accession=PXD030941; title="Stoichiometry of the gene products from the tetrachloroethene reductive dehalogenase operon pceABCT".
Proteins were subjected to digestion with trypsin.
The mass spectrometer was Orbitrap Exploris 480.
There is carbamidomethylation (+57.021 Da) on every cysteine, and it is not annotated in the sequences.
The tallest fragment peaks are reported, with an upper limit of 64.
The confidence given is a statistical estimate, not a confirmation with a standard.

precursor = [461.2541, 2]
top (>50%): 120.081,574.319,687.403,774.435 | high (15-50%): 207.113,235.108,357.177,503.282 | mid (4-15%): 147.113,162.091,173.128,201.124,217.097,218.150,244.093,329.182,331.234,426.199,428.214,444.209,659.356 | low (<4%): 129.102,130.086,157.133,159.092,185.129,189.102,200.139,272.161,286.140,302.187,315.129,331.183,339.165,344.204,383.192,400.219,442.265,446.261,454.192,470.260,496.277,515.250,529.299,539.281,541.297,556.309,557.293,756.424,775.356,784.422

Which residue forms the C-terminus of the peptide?
Lysine (K)

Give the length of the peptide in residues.
It has 9 residues.

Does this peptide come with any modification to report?
No, none.

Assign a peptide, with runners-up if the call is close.
FSIAGDIAK
Confidence: 0.99
Alternatives: -

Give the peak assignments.
  147.11 y1
  218.15 y2
  331.23 y3
  446.26 y4
  503.28 y5
  574.32 y6
  687.40 y7
  344.20 y7++
  774.44 y8
  235.11 b2
  129.10 y1-H2O
  130.09 y1-NH3
  200.14 y2-H2O
  201.12 y2-NH3
  556.31 y6-H2O
  557.29 y6-NH3
  756.42 y8-H2O
  217.10 b2-H2O
  207.11 a2
  157.13 internal-IA-CO
  185.13 internal-IA
  244.09 internal-AGD
  272.16 internal-SIA
  286.14 internal-GDI
  329.18 internal-SIAG
  357.18 internal-IAGD
  120.08 immonium F